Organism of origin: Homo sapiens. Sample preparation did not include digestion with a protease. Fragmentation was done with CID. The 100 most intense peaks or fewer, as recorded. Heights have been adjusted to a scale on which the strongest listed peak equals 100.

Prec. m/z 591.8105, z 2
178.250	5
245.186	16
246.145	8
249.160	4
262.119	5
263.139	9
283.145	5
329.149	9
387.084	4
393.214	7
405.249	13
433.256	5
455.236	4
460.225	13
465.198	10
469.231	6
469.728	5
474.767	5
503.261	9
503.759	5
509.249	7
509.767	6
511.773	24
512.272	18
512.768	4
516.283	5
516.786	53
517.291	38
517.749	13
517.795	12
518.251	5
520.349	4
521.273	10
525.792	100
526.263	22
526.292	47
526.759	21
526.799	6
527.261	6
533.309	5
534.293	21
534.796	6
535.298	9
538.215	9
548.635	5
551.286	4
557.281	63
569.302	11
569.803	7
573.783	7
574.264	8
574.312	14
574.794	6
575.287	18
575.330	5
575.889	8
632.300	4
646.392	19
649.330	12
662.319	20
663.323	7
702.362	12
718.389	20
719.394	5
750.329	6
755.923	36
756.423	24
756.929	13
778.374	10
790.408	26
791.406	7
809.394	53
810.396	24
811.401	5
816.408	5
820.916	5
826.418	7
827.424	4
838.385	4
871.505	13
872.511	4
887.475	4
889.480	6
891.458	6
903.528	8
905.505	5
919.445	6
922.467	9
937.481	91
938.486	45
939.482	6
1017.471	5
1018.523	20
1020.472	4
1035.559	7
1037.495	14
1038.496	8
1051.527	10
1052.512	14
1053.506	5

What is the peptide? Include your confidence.
1) KYLEQQFNL (prob. 0.99)

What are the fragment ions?
937.48 = b7, 938.49 = b7 M+1, 790.41 = b6, 526.26 = b8^2, 534.29 = b4, 1037.50 = y8-NH3, 405.25 = b3, 517.75 = b8-NH3^2, 649.33 = y5, 778.37 = y6, 521.27 = y4, 1051.53 = b8, 535.30 = b4 M+1, 503.26 = y4-H2O, 246.15 = y2, 1038.50 = y8-NH3 M+1, 393.21 = y3, 791.41 = b6 M+1, 939.48 = b7 M+2, 891.46 = y7, 516.28 = b4-H2O, 518.25 = b8-NH3^2 M+1, 632.30 = y5-NH3
Another precursor seems to contribute: KYQIINEEF/2 at m/z 592.30, with 533.31 = b4, 538.22 = y4, 646.39 = b5, 889.48 = b7, 1018.52 = b8